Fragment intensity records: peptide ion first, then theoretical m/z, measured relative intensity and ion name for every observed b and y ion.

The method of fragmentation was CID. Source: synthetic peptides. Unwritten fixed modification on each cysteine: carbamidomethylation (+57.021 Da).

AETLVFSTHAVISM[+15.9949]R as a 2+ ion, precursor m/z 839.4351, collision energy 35
BEGIN PEAKS
829.435(100) "y7+"
1164.583(81) "y10+"
1017.515(47) "y9+"
748.388(44) "b7+"
930.483(41) "y8+"
1269.684(34) "b12+"
692.376(28) "y6+"
1156.600(28) "b11+"
522.270(25) "y4+"
1057.531(22) "b10+"
1263.651(22) "y11+"
621.339(19) "y5+"
739.395(19) "y13++"
514.287(16) "b5+"
632.329(16) "y11++"
803.917(16) "y14++"
409.186(12) "y3+"
578.803(12) "b11++"
661.356(12) "b6+"
678.862(12) "b13++"
752.379(12) "b14++"
582.795(9) "y10++"
688.871(9) "y12++"
986.494(9) "b9+"
302.135(6) "b3+"
415.219(6) "b4+"
509.261(6) "y9++"
635.346(3) "b12++"
1376.735(3) "y12+"
END PEAKS

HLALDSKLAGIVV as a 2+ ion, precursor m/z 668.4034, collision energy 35
BEGIN PEAKS
609.864(100) "b12++"
560.330(34) "b11++"
1085.656(30) "y11+"
251.150(15) "b2+"
550.298(14) "b5+"
1119.652(11) "b11+"
637.330(9) "b6+"
1014.619(9) "y10+"
786.508(8) "y8+"
901.535(8) "y9+"
435.271(7) "b4+"
949.547(7) "b9+"
322.187(5) "b3+"
878.509(5) "b8+"
503.788(4) "b10++"
571.381(4) "y6+"
765.425(4) "b7+"
1006.568(3) "b10+"
1198.741(3) "y12+"
217.155(2) "y2+"
439.758(2) "b8++"
475.277(2) "b9++"
699.476(2) "y7+"
387.260(1) "y4+"
458.297(1) "y5+"
END PEAKS

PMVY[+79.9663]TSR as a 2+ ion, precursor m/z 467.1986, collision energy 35
BEGIN PEAKS
705.297(100) "y5+"
606.228(33) "y4+"
229.101(26) "b2+"
836.337(26) "y6+"
418.672(11) "y6++"
262.151(7) "y2+"
328.169(7) "b3+"
363.199(5) "y3+"
175.119(4) "y1+"
571.199(4) "b4+"
759.278(2) "b6+"
353.152(1) "y5++"
672.246(1) "b5+"
END PEAKS

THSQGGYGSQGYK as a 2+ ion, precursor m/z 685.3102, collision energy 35
BEGIN PEAKS
1131.506(100) "y11+"
239.114(29) "b2+"
916.416(29) "y9+"
1044.474(23) "y10+"
634.786(18) "y12++"
639.310(12) "y6+"
859.394(9) "y8+"
326.146(8) "b3+"
731.311(7) "b7+"
1003.423(6) "b10+"
1223.508(6) "b12+"
511.226(5) "b5+"
367.198(4) "y3+"
454.204(4) "b4+"
568.247(4) "b6+"
430.201(3) "y8++"
582.288(3) "y5+"
802.373(3) "y7+"
1060.444(3) "b11+"
310.176(2) "y2+"
438.186(2) "b9++"
495.256(2) "y4+"
522.741(2) "y10++"
612.257(2) "b12++"
788.332(2) "b8+"
875.364(2) "b9+"
530.726(1) "b11++"
END PEAKS

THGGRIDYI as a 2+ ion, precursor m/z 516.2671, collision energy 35
BEGIN PEAKS
368.703(100) "y6++"
450.720(66) "b8++"
296.135(59) "b3+"
295.165(49) "y2+"
793.420(49) "y7+"
465.743(22) "y8++"
239.114(19) "b2+"
353.157(10) "b4+"
737.369(10) "b7+"
900.432(7) "b8+"
736.399(4) "y6+"
311.675(3) "b6++"
509.258(3) "b5+"
622.342(3) "b6+"
340.192(1) "y5++"
397.214(1) "y7++"
410.192(1) "y3+"
END PEAKS

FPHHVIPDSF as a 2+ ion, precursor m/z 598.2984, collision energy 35
BEGIN PEAKS
731.399(100) "b6+"
465.198(86) "y4+"
515.759(34) "b9++"
476.238(8) "y8++"
578.282(8) "y5+"
524.764(6) "y9++"
618.315(6) "b5+"
943.478(6) "b8+"
253.118(5) "y2+"
472.243(4) "b8++"
814.409(3) "y7+"
1030.510(3) "b9+"
519.246(2) "b4+"
951.468(2) "y8+"
245.128(1) "b2+"
368.145(1) "y3+"
END PEAKS

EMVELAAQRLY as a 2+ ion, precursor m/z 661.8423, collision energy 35
BEGIN PEAKS
514.763(100) "b9++"
571.305(26) "b10++"
650.362(20) "y5+"
721.399(15) "y6+"
1028.519(15) "b9+"
579.325(13) "y4+"
451.266(12) "y3+"
872.418(9) "b8+"
602.285(7) "b5+"
834.483(7) "y7+"
295.165(6) "y2+"
963.526(6) "y8+"
744.360(5) "b7+"
1141.603(5) "b10+"
673.323(4) "b6+"
531.801(3) "y9++"
597.321(3) "y10++"
1062.594(3) "y9+"
261.090(2) "b2+"
360.159(2) "b3+"
489.201(2) "b4+"
482.267(1) "y8++"
END PEAKS

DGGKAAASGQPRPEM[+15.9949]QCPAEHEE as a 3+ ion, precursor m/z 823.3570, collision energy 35
BEGIN PEAKS
1055.949(100) "y19++"
1020.431(77) "y18++"
949.394(40) "y16++"
1027.955(37) "b20++"
984.912(27) "y17++"
905.878(25) "y15++"
711.294(17) "y6+"
414.162(15) "y3+"
879.388(13) "b17++"
1096.549(11) "b12+"
429.209(10) "b5+"
963.433(10) "b19++"
764.811(9) "y12++"
500.246(8) "b6+"
571.283(7) "b7+"
813.338(7) "y13++"
358.172(5) "b4+"
661.826(5) "b14++"
843.396(5) "b10+"
871.325(5) "y7+"
940.448(5) "b11+"
543.205(4) "y4+"
658.315(4) "b8+"
799.373(3) "b16++"
1146.419(3) "y9+"
1372.514(3) "y11+"
548.778(2) "b12++"
877.367(2) "y14++"
597.305(1) "b13++"
614.242(1) "y5+"
715.337(1) "b9+"
999.384(1) "y8+"
1119.997(1) "y20++"
END PEAKS

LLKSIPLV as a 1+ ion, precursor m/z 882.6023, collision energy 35
BEGIN PEAKS
555.386(100) "b5+"
765.523(14) "b7+"
656.434(8) "y6+"
328.223(7) "y3+"
442.302(7) "b4+"
355.270(3) "b3+"
441.307(2) "y4+"
652.439(2) "b6+"
END PEAKS

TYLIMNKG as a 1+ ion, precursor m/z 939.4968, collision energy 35
BEGIN PEAKS
378.202(100) "b3+"
449.218(100) "y4+"
864.465(100) "b7+"
491.286(96) "b4+"
622.327(91) "b5+"
562.302(78) "y5+"
675.386(72) "y6+"
736.370(59) "b6+"
318.177(31) "y3+"
265.118(9) "b2+"
838.449(2) "y7+"
END PEAKS